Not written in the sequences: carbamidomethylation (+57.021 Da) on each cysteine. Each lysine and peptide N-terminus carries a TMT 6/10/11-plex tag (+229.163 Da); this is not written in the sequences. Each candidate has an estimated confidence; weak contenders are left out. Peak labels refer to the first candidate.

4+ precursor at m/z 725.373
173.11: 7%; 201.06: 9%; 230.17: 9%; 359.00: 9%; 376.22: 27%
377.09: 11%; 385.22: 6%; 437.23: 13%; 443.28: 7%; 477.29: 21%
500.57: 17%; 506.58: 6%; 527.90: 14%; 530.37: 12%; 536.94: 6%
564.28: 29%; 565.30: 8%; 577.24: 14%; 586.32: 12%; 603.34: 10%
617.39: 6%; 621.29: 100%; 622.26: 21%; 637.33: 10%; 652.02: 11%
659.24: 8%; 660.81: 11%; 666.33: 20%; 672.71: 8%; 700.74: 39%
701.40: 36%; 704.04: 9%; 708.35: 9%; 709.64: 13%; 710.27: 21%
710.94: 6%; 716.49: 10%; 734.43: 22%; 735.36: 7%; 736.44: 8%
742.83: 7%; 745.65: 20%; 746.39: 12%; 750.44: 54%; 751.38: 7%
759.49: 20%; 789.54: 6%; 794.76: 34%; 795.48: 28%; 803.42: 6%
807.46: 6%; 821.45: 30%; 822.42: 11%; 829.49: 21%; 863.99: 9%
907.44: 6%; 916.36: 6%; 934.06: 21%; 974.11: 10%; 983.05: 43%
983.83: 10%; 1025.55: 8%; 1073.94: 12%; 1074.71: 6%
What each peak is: 376.22 [y1]; 477.29 [y2]; 536.94 [b6++]; 564.28 [y3]; 565.30 [y3 iso1]; 586.32 [b7++]; 603.34 [y4-H2O]; 617.39 [b8-H3PO4++]; 621.29 [y4]; 622.26 [y4 iso1]; 660.81 [b9-H3PO4++]; 666.33 [b8++]; 700.74 [precursor-H3PO4++++]; 710.27 [b10-H3PO4++ or b9++]; 734.43 [y5]; 735.36 [y5 iso1]; 759.49 [b10++]; 789.54 [b12-H3PO4++]; 794.76 [b11++]; 803.42 [y6-H2O]; 821.45 [y6]; 822.42 [y6 iso1]; 829.49 [b12-H2O++]; 916.36 [b14-H2O++]; 934.06 [b15-H3PO4++]; 974.11 [b15-H2O++]; 983.05 [b15++]; 1073.94 [b17-H2O++]
Call: KGSSS(+79.97)SVCSVASSSDISLGSTK
Estimated confidence: speculative
Competing matches: KGSS(+79.97)SSVCSVASSSDISLGSTK (speculative); KGSSSS(+79.97)VCSVASSSDISLGSTK (speculative); KGS(+79.97)SSSVCSVASSSDISLGSTK (speculative)
The peaks do not settle the modification site.
Source protein: E3 ubiquitin-protein ligase HECTD1 (HECTD1, Q9ULT8)

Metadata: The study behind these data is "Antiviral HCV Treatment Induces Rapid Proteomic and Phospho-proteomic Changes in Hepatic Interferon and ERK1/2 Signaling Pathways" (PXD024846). In terms of species, the sample is from Homo sapiens. Sample details: material: liver biopsy; clinical group: chronic hepatitis C virus infection; treatment: before and after direct-acting antiviral therapy mixed in TMT plex. The mass spectrometer was Orbitrap Fusion. Expect fragment mass errors of up to 0.5 m/z.